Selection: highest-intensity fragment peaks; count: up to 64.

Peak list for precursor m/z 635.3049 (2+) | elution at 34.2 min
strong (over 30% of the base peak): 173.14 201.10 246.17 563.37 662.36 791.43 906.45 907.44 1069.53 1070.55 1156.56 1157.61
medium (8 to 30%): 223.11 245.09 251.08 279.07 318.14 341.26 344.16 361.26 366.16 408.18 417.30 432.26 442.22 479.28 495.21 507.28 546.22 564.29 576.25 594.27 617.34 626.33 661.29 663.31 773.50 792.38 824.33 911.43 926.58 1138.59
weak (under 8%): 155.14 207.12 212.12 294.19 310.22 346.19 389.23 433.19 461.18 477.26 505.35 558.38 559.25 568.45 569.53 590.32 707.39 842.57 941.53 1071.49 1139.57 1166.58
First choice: LSYDEVMADVK - high, 99%
PTMs: none | Calculated mass: 1268.5959 Da | Mass error: -0.5 ppm | Explained intensity: 72% | Measured neutral mass: 1268.595 Da | Residues the ladder does not order: V10-K11
Marked peaks: 906.45 [y8]; 1069.53 [y9]; 1156.56 [y10]; 791.43 [y7]; 563.37 [y5]; 1070.55 [y9 M+1]; 907.44 [y8 M+1]; 662.36 [y6]; 1157.61 [y10 M+1]; 201.10 [b2]; 173.14 [a2]; 246.17 [y2]; 432.26 [y4]; 663.31 [y6 M+1]; 792.38 [y7 M+1]; 361.26 [y3]; 564.29 [y5 M+1]; 479.28 [b4]; 546.22 [y5-NH3]; 626.33 [prec-H2O^2]; 344.16 [y3-NH3]; 1138.59 [y10-H2O]; 773.50 [y7-H2O]; 433.19 [y4 M+1]; 461.18 [b4-H2O]; 590.32 [b5-H2O]; 346.19 [b3-H2O]; 707.39 [b6]

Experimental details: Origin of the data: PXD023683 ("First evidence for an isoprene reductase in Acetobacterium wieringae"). Proteins were digested with trypsin. MS/MS on Orbitrap Fusion Lumos, fragmentation by HCD. Fragments were measured at unit resolution, so match them within 0.5 m/z.